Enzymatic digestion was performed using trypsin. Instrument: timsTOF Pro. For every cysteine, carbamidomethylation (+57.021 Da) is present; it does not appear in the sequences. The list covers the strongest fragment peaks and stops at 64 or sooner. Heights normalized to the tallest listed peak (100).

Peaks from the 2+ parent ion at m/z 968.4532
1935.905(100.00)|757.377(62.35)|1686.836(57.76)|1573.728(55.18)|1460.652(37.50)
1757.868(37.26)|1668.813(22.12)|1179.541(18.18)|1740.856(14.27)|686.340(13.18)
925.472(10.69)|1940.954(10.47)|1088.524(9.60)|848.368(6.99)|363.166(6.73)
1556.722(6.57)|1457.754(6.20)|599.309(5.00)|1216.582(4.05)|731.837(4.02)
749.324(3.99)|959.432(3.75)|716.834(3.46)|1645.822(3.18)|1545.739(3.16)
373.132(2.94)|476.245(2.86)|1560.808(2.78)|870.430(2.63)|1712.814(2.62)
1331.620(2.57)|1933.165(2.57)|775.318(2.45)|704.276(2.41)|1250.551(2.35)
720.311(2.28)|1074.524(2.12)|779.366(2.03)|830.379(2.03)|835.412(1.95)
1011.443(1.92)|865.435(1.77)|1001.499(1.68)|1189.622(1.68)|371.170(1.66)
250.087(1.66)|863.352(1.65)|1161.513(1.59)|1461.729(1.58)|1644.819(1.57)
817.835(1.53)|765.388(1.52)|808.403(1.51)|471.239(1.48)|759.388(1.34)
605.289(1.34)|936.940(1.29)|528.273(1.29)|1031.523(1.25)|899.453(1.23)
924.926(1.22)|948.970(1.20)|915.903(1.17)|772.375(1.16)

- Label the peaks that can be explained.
  250.087 (y_2); 363.166 (y_3); 373.132 (internal QDE); 471.239 (internal DEIL); 476.245 (y_4); 528.273 (b_4); 599.309 (b_5); 605.289 (y_5); 686.340 (b_6); 720.311 (y_6); 757.377 (b_7); 830.379 (y_7-H2O); 835.412 (b_15-NH3^2+); 848.368 (y_7); 870.430 (b_16-H2O^2+); 925.472 (b_9); 959.432 (parent-H2O^2+); 1011.443 (y_8); 1088.524 (b_10); 1161.513 (y_10-H2O); 1179.541 (y_10); 1216.582 (b_11); 1250.551 (y_11); 1331.620 (b_12); 1460.652 (b_13); 1545.739 (a_14); 1556.722 (b_14-NH3); 1573.728 (b_14); 1668.813 (b_15-H2O); 1686.836 (b_15); 1740.856 (b_16-NH3); 1757.868 (b_16); 1935.905 (parent)

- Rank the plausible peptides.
  - RLEEASAPAYQDEILAC - confident

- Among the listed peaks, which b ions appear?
  b4, b5, b6, b7, b9, b10, b11, b12, b13, b14, b15 and b16.

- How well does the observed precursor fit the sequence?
  The m/z should be 968.4595 in theory, so the error is -6.5 ppm.

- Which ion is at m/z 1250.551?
  The peak at m/z 1250.551 is the ion y_11, which here means the last 11 residues (APAYQDEILAC), charge 1+.

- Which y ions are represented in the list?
  y2, y3, y4, y5, y6, y7, y8, y10 and y11.